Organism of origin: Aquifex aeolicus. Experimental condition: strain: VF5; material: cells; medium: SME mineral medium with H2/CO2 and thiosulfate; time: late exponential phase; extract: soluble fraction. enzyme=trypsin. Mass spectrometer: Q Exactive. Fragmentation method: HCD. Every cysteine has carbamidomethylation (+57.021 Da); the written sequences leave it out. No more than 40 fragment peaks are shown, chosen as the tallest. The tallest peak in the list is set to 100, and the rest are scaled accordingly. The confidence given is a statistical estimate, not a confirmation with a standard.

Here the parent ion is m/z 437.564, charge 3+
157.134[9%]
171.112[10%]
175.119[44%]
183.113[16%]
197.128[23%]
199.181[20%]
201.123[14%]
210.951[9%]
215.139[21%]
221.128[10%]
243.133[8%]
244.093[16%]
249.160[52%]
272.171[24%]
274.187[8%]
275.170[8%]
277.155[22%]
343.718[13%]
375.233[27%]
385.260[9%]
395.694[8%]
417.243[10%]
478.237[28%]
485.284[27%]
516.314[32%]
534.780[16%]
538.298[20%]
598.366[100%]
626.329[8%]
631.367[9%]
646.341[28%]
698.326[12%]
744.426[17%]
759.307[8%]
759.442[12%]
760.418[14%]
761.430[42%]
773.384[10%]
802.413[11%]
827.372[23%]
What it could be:
1) ELLKECYTVR | 99%
Mods: only the fixed ones | Chemical formula: C57H95N15O18S | Share of listed intensity explained: 27% | Protein: 7-carboxy-7-deazaguanine synthase (queE, O67826) | Location: 198-207 | Taxon: Aquifex aeolicus | Neutral mass: 1309.670 Da | Order taken from the database: E1-L2
Marked peaks:
157.134[9%] = unassigned
171.112[10%] = unassigned
175.119[44%] = y1
183.113[16%] = unassigned
197.128[23%] = unassigned
199.181[20%] = unassigned
201.123[14%] = unassigned
210.951[9%] = unassigned
215.139[21%] = a2
221.128[10%] = unassigned
243.133[8%] = b2
244.093[16%] = unassigned
249.160[52%] = unassigned
272.171[24%] = unassigned
274.187[8%] = y2
275.170[8%] = unassigned
277.155[22%] = unassigned
343.718[13%] = unassigned
375.233[27%] = y3
385.260[9%] = unassigned
395.694[8%] = unassigned
417.243[10%] = unassigned
478.237[28%] = y7^2
485.284[27%] = unassigned
516.314[32%] = unassigned
534.780[16%] = y8^2
538.298[20%] = y4
598.366[100%] = unassigned
626.329[8%] = unassigned
631.367[9%] = unassigned
646.341[28%] = unassigned
698.326[12%] = y5
744.426[17%] = unassigned
759.307[8%] = unassigned
759.442[12%] = unassigned
760.418[14%] = unassigned
761.430[42%] = unassigned
773.384[10%] = b6
802.413[11%] = unassigned
827.372[23%] = y6